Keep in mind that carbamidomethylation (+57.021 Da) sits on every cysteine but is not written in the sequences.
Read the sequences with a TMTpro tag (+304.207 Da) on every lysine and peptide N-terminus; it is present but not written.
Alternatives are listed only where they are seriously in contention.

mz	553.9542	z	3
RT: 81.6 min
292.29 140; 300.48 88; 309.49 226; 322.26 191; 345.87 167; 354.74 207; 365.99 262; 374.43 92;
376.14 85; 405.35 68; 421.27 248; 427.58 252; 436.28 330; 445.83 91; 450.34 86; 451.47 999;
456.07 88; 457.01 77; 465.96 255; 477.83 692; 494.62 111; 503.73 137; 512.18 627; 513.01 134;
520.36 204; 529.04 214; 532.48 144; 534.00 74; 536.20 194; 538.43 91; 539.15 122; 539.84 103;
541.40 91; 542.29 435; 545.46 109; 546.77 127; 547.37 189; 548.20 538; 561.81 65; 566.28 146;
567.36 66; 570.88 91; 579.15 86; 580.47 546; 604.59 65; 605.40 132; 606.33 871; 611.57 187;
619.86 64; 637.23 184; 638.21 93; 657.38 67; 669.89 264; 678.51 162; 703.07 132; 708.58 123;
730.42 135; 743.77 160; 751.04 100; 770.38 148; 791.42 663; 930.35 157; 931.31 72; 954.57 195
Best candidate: NTPLCDSFVFR, 98%
Mods: only the fixed ones; Chemical formula: C68[13C]7H115N17[15N]2O21S; Theoretical neutral mass: 1658.8411 Da; Precursor mass error: -0.2 ppm; Share of listed intensity explained: 20%; Cleavages seen: 6 of 10; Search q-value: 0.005; Protein match: Fatty acid CoA ligase Acsl3 (ACSL3, O95573); Protein positions: 425-435; Measured neutral mass: 1658.841 Da
Interpreted peaks: 322.26 [y2]; 421.27 [y3]; 445.83 [b5 2+]; 465.96 [y7 2+]; 520.36 [b2]; 546.77 [b7 2+]; 548.20 [prec-H2O 3+]; 561.81 [y9-H2O 2+]; 570.88 [y9 2+]; 669.89 [b9 2+]; 730.42 [b4]; 770.38 [y6]; 930.35 [y7]; 931.31 [y7 M+1]

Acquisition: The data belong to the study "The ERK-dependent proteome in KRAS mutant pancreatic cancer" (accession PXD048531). The specimen is from Homo sapiens. Conditions of this sample: material: cultured cells; health: pancreatic ductal adenocarcinoma (KRAS mutant); extract: total peptides (global proteome); multiplexed conditions: SCH772984 1 uM vs vehicle (DMSO), 1 h and 24 h; fraction: 8. Protease used: trypsin. How were the spectra acquired? On Orbitrap Fusion Lumos, using CID. Fragment tolerance: 0.5 m/z.